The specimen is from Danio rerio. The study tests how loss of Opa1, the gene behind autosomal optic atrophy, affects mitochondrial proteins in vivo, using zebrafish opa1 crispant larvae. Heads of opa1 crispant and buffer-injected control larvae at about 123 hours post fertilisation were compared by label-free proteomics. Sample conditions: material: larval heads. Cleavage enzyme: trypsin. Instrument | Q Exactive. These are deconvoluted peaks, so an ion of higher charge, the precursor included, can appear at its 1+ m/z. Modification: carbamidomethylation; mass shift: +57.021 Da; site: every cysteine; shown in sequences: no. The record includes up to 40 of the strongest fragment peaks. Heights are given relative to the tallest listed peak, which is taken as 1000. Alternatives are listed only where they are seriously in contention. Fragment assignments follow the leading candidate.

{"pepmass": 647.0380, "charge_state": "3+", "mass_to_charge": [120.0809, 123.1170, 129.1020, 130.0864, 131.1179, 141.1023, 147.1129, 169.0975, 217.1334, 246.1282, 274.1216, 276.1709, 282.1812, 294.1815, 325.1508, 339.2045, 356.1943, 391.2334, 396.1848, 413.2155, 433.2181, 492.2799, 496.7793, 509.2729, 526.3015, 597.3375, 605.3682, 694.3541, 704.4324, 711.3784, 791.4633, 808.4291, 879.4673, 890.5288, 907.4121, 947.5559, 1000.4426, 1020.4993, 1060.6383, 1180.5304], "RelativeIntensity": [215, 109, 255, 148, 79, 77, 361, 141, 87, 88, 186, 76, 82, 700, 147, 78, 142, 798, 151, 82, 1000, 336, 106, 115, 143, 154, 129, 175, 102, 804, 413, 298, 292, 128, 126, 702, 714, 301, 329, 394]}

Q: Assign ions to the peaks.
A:
120.08	Imm-F
129.10	y1-H2O
130.09	y1-NH3
141.10	int. PA-CO
147.11	y1
169.10	int. PA
276.17	y2-H2O
282.18	int. PAL
294.18	y2
325.15	b3-NH3
339.20	int. PALG
391.23	y3
396.18	b4-NH3
413.22	b4
492.28	y4
509.27	b5-NH3
526.30	b5
597.34	b6
605.37	y5
694.35	b7-NH3
704.43	y6
711.38	b7
791.46	y7
808.43	b8
879.47	b9
890.53	y8
947.56	y9
1060.64	y10

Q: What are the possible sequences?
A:
  QNVAIANPALGVSVLTPFK: 0.99

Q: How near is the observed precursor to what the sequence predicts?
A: The m/z calculates to 647.0386, so the error is -0.9 ppm.

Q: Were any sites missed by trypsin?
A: Count: 0.

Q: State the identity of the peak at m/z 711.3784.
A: Ion b7 is the peak at m/z 711.3784: the first 7 residues (QNVAIAN), charge 1+.